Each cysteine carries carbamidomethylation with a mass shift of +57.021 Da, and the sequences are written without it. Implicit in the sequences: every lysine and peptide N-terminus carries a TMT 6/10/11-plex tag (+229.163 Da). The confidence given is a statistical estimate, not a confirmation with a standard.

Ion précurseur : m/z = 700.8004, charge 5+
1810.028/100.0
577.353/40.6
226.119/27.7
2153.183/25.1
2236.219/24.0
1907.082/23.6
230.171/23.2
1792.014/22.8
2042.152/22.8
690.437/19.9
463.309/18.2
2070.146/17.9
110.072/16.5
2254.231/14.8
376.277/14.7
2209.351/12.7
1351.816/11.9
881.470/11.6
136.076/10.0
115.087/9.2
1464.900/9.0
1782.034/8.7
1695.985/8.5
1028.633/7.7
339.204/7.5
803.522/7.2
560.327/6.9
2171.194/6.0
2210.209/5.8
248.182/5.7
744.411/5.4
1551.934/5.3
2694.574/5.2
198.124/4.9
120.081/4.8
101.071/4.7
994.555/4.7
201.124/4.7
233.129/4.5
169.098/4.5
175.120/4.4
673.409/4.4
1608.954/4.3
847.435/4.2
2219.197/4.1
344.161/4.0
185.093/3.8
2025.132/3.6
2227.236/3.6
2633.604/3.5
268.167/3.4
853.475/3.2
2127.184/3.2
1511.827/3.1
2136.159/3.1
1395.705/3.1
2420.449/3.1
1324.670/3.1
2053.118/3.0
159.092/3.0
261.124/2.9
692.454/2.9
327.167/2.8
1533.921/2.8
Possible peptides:
1. IAESNHIKLSGSNPYTTVTPQIINSK [0.99]
Modified residues: only the fixed ones | Chemical formula: C147[13C]12H262N37[15N]3O47 | Calculated monoisotopic mass: 3498.9655 Da | Mass error: +0.0 ppm | Bonds covered: 18 of 25 | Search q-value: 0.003 | Residues the ladder does not order: I1-N5, T17-T19, P20-Q21
Peak identities: 101.07 Imm-Q; 110.07 Imm-H; 136.08 Imm-Y; 198.12 internal-PQ-CO; 201.12 internal-LS; 226.12 internal-PQ; 230.17 intact tag; 233.13 internal-PY-CO; 261.12 internal-PY; 327.17 internal-TPQ; 339.20 internal-PQI; 376.28 y1; 463.31 y2; 560.33 y3-NH3; 577.35 y3; 673.41 y4-NH3; 690.44 y4; 744.41 b5; 803.52 y5; 853.48 a6; 881.47 b6; 994.56 b7; 1028.63 y7; 1351.82 b8; 1464.90 b9; 1533.92 b10-H2O; 1551.93 b10; 1608.95 b11; 1695.99 b12; 1782.03 a13; 1792.01 b13-H2O; 1810.03 b13; 1907.08 b14; 2042.15 a15; 2053.12 b15-NH3; 2070.15 b15; 2153.18 b16-H2O; 2171.19 b16; 2254.23 b17-H2O

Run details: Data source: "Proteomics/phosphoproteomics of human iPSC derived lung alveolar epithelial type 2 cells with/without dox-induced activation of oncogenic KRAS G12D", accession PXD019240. This one is from Homo sapiens. The sample: strain: iPSC line with NKX2-1 GFP and SFTPC tdTomato reporters; material: iPSC-derived alveolar epithelial type 2 cells; genotype: doxycycline-inducible KRAS G12D in AAVS1; extract: whole proteome; tmt mix: doxycycline vs vehicle. Proteins were subjected to digestion with trypsin. The data come from Q Exactive HF-X. These are deconvoluted peaks, so an ion of higher charge, the precursor included, can appear at its 1+ m/z.